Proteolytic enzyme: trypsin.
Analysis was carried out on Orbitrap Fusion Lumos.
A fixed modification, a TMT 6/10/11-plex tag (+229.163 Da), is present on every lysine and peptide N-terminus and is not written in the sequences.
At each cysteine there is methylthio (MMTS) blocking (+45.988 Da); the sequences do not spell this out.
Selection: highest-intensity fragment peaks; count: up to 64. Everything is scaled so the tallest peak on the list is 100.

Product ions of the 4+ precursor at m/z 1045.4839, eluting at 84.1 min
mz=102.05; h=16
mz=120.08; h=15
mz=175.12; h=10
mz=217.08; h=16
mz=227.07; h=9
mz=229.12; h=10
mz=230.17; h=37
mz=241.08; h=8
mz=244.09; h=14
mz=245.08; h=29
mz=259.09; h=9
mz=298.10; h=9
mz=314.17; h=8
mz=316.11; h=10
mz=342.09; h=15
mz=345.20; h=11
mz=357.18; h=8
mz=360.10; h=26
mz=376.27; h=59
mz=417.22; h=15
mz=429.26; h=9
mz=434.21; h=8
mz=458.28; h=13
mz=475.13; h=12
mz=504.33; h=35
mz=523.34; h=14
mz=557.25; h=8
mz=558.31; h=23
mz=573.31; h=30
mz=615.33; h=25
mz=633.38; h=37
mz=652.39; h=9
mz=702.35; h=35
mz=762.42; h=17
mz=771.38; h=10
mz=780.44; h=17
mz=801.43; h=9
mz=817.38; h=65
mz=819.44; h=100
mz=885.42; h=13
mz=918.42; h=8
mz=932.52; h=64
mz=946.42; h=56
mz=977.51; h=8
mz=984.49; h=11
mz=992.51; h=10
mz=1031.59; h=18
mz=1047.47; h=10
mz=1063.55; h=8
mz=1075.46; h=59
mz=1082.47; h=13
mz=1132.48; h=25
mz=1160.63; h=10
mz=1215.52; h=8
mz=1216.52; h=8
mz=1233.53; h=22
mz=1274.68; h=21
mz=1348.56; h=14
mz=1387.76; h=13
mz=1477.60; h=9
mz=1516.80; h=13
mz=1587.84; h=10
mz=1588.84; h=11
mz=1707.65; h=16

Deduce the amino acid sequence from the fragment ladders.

Precursor m/z 1045.4839 at 4+ works out to 4177.906 Da neutral mass.

y ions: C-terminus first, starting mass water plus a proton (19.018):
y1 376.27: +357.25 = K(+229.16)
y2 504.33: +128.06 = Q
y3 633.38: +129.05 = E
y4 762.42: +129.04 = E
y5 819.44: +57.02 = G
y6 932.52: +113.08 = L/I
y7 1031.59: +99.07 = V
y8 1160.63: +129.04 = E
y9 1274.68: +114.05 = N
y10 1387.76: +113.08 = L/I
y11 1516.80: +129.04 = E
y12 1587.84: +71.04 = A
Subtracting the last y ion from MH+: 2591.07 = a gap, left open

From a start of one proton (1.007), the b ions read from the N-terminal end:
b1 345.20: +344.19 = D with the terminal +229.16
b2 458.28: +113.08 = L/I
b3 573.31: +115.03 = D
b4 702.35: +129.04 = E
b5 817.38: +115.03 = D
b6 946.42: +129.04 = E
b7 1075.46: +129.04 = E
b8 1132.48: +57.02 = G
b9 1233.53: +101.05 = T
b10 1348.56: +115.03 = D
b11 1477.60: +129.04 = E
b13 1707.65: +230.05 = maybe D + D

Between the cleavages of b 1707.65 and y 1587.84, by the precursor mass: 884.43 = a gap, left open

Together the steps give DLDEDEEGTDE<230.05><884.43>AELNEVLGEEQK, with each open stretch written as its mass. Mass does not tell L from I, so L stands for either.

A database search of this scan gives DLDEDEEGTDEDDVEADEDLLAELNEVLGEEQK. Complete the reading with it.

DD accounts for the 230.05 gap (calc. 230.054).
VEADEDLL accounts for the 884.43 gap (calc. 884.413).
Whole peptide: calculated 4177.896 Da, measured 4177.906.

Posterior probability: 99%
Peaks accounted for:
- 819.44: y5+
- 817.38: b5+
- 932.52: y6+
- 1075.46: b7+
- 376.27: y1+
- 946.42: b6+
- 633.38: y3+
- 230.17: intact tag
- 702.35: b4+
- 504.33: y2+
- 573.31: b3+
- 245.08: int. DE
- 360.10: int. DED
- 1132.48: b8+
- 1233.53: b9+
- 1274.68: y9+
- 1031.59: y7+
- 762.42: y4+
- 102.05: imm. E
- 1707.65: b13+
- 217.08: int. TD
- 342.09: int. DED-H2O
- 1348.56: b10+
- 244.09: int. NE
- 1387.76: y10+
- 458.28: b2+
- 1516.80: y11+
- 475.13: int. DEDD
- 345.20: b1+
- 1588.84: y12+ M+1
- 1160.63: y8+
- 1047.47: a7+
- 229.12: int. LD
- 1587.84: y12+
- 316.11: int. EEG
- 1477.60: b11+
- 801.43: y5-H2O+
- 227.07: int. DE-H2O
- 259.09: int. EE
- 298.10: int. EEG-H2O
- 241.08: int. EE-H2O
- 1216.52: b9-H2O+ M+1
- 357.18: int. ELN
- 1215.52: b9-H2O+
- 918.42: a6+
- 314.17: int. LAE